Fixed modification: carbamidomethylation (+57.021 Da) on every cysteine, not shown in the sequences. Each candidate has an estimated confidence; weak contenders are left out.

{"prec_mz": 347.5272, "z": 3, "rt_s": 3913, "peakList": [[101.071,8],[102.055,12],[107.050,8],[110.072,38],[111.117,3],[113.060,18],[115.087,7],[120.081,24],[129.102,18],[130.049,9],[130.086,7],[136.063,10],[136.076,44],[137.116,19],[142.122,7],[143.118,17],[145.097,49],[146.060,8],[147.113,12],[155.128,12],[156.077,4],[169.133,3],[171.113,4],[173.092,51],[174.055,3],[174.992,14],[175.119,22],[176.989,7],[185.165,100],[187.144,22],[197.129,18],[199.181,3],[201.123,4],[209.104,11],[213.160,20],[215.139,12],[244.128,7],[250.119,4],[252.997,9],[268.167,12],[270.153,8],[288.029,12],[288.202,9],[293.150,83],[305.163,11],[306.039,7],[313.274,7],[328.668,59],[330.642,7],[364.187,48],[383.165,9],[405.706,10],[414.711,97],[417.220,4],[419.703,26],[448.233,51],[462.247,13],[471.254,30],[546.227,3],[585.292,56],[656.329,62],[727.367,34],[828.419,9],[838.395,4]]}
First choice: VLTAAHCIR
Confidence in the match: 90%
Other contenders: VLTAAHCLR, probability 10%
Leucine and isoleucine cannot be told apart here.
Modified residues: only the fixed ones; Elemental formula: C44H77N15O12S; Precursor error: +0.1 ppm; Intensity explained: 69%; Observed mass: 1039.560 Da
Assigned peaks (first sequence): 185.165 [a(2)+], 414.711 [y(7)++], 293.150 [y(4)++], 656.329 [y(5)+], 328.668 [y(5)++], 585.292 [y(4)+], 448.233 [y(3)+], 173.092 [internal TA], 145.097 [internal TA-CO], 364.187 [y(6)++], 110.072 [imm(H)], 727.367 [y(6)+], 471.254 [y(8)++], 175.119 [y(1)+], 187.144 [internal LT-CO], 213.160 [b(2)+], 197.129 [internal LT-H2O], 462.247 [y(8)-H2O++], 215.139 [internal LT], 209.104 [internal AH], 405.706 [y(7)-H2O++], 828.419 [y(7)+], 288.202 [y(2)+], 244.128 [internal TAA]

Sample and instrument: Species of origin: Homo sapiens. The sample: material: prostate tissue (FFPE); method: Super-SILAC spike-in, Q Exactive; extract: whole cell protein extract, FASP, SAX fractionated. Fragmentation by HCD.